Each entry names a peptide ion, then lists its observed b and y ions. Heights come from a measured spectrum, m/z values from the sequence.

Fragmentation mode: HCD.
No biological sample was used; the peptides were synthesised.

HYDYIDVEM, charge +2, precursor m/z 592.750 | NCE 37
150.058 90 y1
279.101 15 y2
301.130 69 b2
416.156 40 b3
579.220 65 b4
692.304 17 b5
807.331 100 b6
906.399 14 b7
1035.442 7 b8

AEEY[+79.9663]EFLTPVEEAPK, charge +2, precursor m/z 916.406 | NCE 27
201.087 8 b2
244.166 10 y2
315.203 5 y3
330.130 6 b3
444.245 5 y4
573.159 14 b4
573.288 6 y5
702.202 19 b5
769.409 100 y7
816.366 9 y13 2+
849.270 16 b6
870.457 74 y8
962.354 15 b7
983.541 31 y9
1063.402 13 b8
1130.609 28 y10
1259.652 14 y11
1502.681 6 y12

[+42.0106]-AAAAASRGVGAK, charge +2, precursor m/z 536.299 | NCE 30
147.113 33 y1
185.092 100 b2
218.150 10 y2
256.129 89 b3
275.171 27 y3
327.166 33 b4
337.701 2 y7 2+
373.219 8 y8 2+
374.240 3 y4
398.203 6 b5
408.738 26 y9 2+
427.728 2 b10 2+
431.261 9 y5
444.257 47 y10 2+
479.775 58 y11 2+
587.362 4 y6
641.337 6 b7
674.394 29 y7
698.358 5 b8
745.432 57 y8
797.426 15 b9
816.469 72 y9
854.448 12 b10
887.506 29 y10
925.485 20 b11
958.543 6 y11

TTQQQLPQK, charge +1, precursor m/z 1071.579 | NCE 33
331.161 7 b3
372.224 100 y3
459.220 17 b4
485.308 25 y4
587.278 39 b5
613.367 7 y5
700.362 28 b6
741.425 6 y6

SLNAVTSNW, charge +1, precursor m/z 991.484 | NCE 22
201.123 3 b2
315.166 10 b3
319.140 15 y2
386.203 82 b4
406.172 5 y3
485.272 100 b5
507.220 71 y4
586.320 64 b6
606.288 25 y5
673.352 31 b7
677.325 14 y6
787.394 41 b8
791.368 15 y7

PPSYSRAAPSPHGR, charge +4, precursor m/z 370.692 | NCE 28
175.119 9 y1
232.140 12 y2
233.630 14 y4 2+
325.672 6 y6 2+
344.674 1 b6 2+
369.199 19 y3
380.193 2 b7 2+
400.207 2 y11 3+
415.711 19 b8 2+
429.218 7 y12 3+
461.569 51 y13 3+
466.252 26 y4
507.754 15 b10 2+
518.276 10 y10 2+
553.284 7 y5
599.807 35 y11 2+
643.323 100 y12 2+
650.337 11 y6
721.374 2 y7
792.411 2 y8

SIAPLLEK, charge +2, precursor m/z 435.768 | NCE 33
147.113 16 y1
201.123 58 b2
272.160 5 b3
276.155 14 y2
300.192 20 y5 2+
335.710 2 y6 2+
389.239 33 y3
502.324 15 y4
599.376 59 y5
670.413 100 y6

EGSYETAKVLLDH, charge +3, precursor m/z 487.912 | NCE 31
156.077 86 y1
187.071 6 b2
249.140 3 y4 2+
271.104 41 y2
298.674 2 y5 2+
362.721 25 y6 2+
384.188 38 y3
398.240 15 y7 2+
448.764 72 y8 2+
497.272 49 y4
513.285 100 y9 2+
594.817 44 y10 2+
596.340 37 y5
638.333 22 y11 2+
666.843 15 y12 2+
724.435 10 y6
795.472 8 y7
896.520 6 y8
1025.563 3 y9